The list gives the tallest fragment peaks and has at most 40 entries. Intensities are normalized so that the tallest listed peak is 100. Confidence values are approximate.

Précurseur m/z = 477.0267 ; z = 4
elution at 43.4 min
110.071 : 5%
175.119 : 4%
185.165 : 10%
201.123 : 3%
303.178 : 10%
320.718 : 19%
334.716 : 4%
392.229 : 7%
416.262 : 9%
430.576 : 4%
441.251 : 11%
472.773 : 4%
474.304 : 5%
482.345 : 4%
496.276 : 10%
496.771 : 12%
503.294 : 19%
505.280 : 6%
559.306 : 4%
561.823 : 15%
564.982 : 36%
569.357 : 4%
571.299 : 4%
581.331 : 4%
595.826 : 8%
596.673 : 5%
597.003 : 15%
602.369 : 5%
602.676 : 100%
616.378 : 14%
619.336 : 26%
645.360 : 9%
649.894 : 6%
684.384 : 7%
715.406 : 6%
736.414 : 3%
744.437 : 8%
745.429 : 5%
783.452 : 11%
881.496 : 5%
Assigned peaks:
immonium H 110.071
y1 175.119
a2 185.165
internal LS 201.123
y2 303.178
b5++ 334.716
b6++ 392.229
y3 416.262
b10+++ 430.576
y7++ 441.251
precursor-NH3++++ 472.773
b4 482.345
y8-H2O++ 496.276
y8-NH3++ 496.771
y4 503.294
y8++ 505.280
y9++ 561.823
y13+++ 564.982
internal LRLW 569.357
internal RLWD 571.299
b9++ 581.331
y14+++ 602.676
y5 616.378
y10++ 619.336
b10++ 645.360
b12-H2O++ 736.414
y6 744.437
b6 783.452
y7 881.496
Hits:
* VLRLWDIQHQLSIQR: very high, 99%
Mods: none | Elemental formula: C86H141N27O22 | Calculated monoisotopic mass: 1904.0744 Da | Precursor error: +1.7 ppm | Backbone bonds with an ion: 13 of 14 | Precursor neutral mass: 1904.078 Da | Order not shown by the fragments: R3-L4

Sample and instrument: Sample conditions: run type: standard. Which fragmentation method? HCD. Origin: chemical peptide synthesis.